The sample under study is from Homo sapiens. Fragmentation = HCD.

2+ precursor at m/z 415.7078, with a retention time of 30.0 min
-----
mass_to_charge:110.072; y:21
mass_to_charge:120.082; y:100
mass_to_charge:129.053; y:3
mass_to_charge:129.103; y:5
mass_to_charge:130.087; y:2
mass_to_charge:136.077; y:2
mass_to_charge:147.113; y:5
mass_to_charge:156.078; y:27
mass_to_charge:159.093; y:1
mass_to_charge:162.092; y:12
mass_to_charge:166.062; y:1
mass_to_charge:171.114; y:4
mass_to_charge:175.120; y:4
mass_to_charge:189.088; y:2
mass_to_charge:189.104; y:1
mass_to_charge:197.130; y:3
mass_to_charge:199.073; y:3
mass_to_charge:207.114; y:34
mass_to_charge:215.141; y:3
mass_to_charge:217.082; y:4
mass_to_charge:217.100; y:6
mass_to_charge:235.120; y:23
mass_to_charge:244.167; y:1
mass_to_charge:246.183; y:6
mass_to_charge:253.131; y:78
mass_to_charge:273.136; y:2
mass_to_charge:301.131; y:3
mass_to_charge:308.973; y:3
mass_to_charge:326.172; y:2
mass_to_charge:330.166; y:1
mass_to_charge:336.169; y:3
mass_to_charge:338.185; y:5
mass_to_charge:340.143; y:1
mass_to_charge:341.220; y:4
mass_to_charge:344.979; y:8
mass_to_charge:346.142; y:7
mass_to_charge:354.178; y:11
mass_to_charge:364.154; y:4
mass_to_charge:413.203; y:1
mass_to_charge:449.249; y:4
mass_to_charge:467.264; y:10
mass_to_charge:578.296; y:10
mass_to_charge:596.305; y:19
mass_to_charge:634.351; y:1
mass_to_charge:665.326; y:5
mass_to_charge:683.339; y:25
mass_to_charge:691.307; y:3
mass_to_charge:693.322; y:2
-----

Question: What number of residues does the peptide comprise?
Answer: The peptide is 7 residues long.

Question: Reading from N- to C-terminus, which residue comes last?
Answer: It is histidine (H).

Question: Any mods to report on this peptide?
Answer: Negative.

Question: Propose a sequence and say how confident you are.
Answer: FSEITPH (0.99)

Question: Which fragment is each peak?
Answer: 110.072 -> imm(H), 120.082 -> imm(F), 156.078 -> y1+, 189.088 -> int SE-CO, 197.130 -> int IT-H2O, 199.073 -> int SE-H2O, 207.114 -> a2+, 215.141 -> int IT, 217.082 -> int SE, 217.100 -> b2-H2O+, 235.120 -> y2-H2O+, 253.131 -> y2+, 330.166 -> int SEI, 336.169 -> y3-H2O+, 346.142 -> b3-H2O+, 354.178 -> y3+, 364.154 -> b3+, 449.249 -> y4-H2O+, 467.264 -> y4+, 578.296 -> y5-H2O+, 596.305 -> y5+, 665.326 -> y6-H2O+, 683.339 -> y6+

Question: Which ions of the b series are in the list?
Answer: b3.

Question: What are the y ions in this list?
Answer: y1, y2, y3, y4, y5 and y6.

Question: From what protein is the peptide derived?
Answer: DNA topoisomerase 3-alpha (TOP3A, Q13472), residues 178 to 184.

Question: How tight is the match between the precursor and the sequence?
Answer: A theoretical m/z of 415.7058 puts the error at +4.8 ppm.